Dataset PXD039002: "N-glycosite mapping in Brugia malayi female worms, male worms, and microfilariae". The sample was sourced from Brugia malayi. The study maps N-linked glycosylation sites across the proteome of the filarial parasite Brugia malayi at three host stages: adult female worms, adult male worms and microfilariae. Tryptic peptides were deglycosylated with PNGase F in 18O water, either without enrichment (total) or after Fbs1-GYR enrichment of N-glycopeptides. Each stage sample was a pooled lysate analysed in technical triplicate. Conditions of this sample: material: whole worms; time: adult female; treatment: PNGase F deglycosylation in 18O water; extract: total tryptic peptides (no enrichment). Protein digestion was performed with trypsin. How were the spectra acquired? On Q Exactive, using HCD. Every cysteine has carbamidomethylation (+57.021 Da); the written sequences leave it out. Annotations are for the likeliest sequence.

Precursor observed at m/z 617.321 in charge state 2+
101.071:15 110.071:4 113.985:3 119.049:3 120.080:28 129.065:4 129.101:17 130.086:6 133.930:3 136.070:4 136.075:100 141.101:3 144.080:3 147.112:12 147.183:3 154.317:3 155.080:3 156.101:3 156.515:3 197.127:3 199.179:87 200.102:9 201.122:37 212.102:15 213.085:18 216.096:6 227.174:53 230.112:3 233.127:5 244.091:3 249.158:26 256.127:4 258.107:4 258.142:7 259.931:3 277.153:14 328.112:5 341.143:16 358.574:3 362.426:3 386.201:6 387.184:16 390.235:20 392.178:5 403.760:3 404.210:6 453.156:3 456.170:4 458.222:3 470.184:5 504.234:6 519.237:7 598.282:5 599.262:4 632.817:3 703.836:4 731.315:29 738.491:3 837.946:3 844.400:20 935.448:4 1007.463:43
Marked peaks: [(101.071, "imm(Q)"), (129.101, "y1-H2O"), (130.086, "y1-NH3"), (136.075, "imm(Y)"), (147.112, "y1"), (199.179, "a2"), (213.085, "internal DP"), (216.096, "internal DQ-CO"), (227.174, "b2"), (230.112, "internal QE-CO"), (244.091, "internal DQ"), (249.158, "internal LY-CO"), (258.107, "internal QE"), (258.142, "y2-H2O"), (277.153, "internal LY"), (328.112, "internal DPD"), (341.143, "internal PDQ"), (386.201, "y3-H2O"), (387.184, "y3-NH3"), (390.235, "b3"), (392.178, "internal YLD"), (404.210, "y3"), (456.170, "internal DPDQ"), (470.184, "internal PDQE"), (504.234, "y8^2"), (519.237, "y4"), (598.282, "y5-H2O"), (599.262, "y5-NH3"), (731.315, "y6"), (844.400, "y7"), (1007.463, "y8")]
Interpretation: LLYLDPDQEK (confidence 99%)
Molecular formula: C56H88N12O19
Backbone bonds with an ion: 6 of 9
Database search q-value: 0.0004
Neutral mass: 1232.627 Da
Order taken from the database: D5-P6, Q8-E9